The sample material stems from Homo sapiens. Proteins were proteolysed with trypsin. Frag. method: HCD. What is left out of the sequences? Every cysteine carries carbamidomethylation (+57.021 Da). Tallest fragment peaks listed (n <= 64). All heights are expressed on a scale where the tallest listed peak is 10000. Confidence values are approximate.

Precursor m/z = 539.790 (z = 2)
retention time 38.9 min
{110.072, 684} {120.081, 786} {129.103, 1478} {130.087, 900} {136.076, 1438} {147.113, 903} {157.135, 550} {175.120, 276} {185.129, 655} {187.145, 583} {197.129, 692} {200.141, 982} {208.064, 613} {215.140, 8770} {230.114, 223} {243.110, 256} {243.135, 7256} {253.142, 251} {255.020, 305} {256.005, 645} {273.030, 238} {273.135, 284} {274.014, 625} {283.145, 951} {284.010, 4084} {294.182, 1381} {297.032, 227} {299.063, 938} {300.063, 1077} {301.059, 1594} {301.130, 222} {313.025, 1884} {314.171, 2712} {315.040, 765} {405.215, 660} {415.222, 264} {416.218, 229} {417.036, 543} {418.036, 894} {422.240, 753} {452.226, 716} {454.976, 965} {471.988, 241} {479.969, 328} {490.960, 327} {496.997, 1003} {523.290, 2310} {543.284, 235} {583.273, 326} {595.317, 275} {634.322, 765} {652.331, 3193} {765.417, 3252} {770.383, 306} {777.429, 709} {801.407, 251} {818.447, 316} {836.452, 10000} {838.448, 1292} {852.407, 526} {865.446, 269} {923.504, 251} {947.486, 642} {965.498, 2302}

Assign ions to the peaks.
147.113,y1 +K
294.182,y2 +F
422.240,y3 +Q
523.290,y4 +T
652.331,y5 +E
765.417,y6 +L
836.452,y7 +A
965.498,y8 +Q(+0.98)
243.135,b2 +LQ(+0.98)
314.171,b3 +A
129.103,y1-H2O
130.087,y1-NH3
405.215,y3-NH3
253.142,y4-H2O^2
634.322,y5-H2O
818.447,y7-H2O
947.486,y8-H2O
215.140,a2
157.135,int AL-CO
185.129,int AL
230.114,int TQ
415.222,int ALET
120.081,immonium F

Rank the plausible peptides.
* LQ(+0.98)ALETQFK - 0.90

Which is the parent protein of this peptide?
Single-pass membrane and coiled-coil domain-containing protein 1 (SMCO1, Q147U7), residues 22 to 30.